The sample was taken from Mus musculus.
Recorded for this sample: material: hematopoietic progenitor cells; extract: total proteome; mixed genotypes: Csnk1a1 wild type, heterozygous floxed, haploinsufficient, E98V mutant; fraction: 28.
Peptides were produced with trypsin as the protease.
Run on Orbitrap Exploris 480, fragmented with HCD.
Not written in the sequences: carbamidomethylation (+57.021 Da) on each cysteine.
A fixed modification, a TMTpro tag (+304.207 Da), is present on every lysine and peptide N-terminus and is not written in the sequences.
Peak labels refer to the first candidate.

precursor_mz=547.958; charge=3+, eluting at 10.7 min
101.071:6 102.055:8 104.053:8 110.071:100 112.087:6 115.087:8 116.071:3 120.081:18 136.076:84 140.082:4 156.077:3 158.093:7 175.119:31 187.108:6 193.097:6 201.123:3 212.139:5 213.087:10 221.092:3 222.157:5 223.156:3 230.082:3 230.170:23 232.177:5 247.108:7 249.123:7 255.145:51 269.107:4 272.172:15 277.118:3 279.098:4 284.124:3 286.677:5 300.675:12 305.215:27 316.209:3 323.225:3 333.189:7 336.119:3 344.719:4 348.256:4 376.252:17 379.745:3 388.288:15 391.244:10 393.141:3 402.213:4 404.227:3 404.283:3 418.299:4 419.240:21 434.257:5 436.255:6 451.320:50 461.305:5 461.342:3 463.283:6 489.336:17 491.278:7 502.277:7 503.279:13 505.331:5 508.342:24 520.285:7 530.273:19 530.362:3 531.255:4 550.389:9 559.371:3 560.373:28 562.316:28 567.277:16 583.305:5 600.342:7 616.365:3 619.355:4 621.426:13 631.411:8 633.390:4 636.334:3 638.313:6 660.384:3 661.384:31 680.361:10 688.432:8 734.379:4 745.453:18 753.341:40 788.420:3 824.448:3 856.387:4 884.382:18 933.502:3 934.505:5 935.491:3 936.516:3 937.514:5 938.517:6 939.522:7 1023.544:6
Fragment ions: 104.053: immonium M | 110.071: immonium H | 305.215: tag ion | 379.745: y4²⁺ | 436.255: b1 | 451.320: y1 | 508.342: y2 | 621.426: y3 | 638.313: b3 | 753.341: b4 | 856.387: a5 | 884.382: b5
Plausible peptides:
1. MSDDMHLGK (confidence 0.99)
PTMs: only the fixed ones; Formula: C57[13C]14H118N14[15N]4O21S2; Intensity explained: 27%; Cleavages seen: 7 of 8; From protein: Histone-lysine N-methyltransferase EHMT2 (Ehmt2, Q9Z148); Position in protein: 264-272; Organism: Mus musculus; Order taken from the database: S2-D3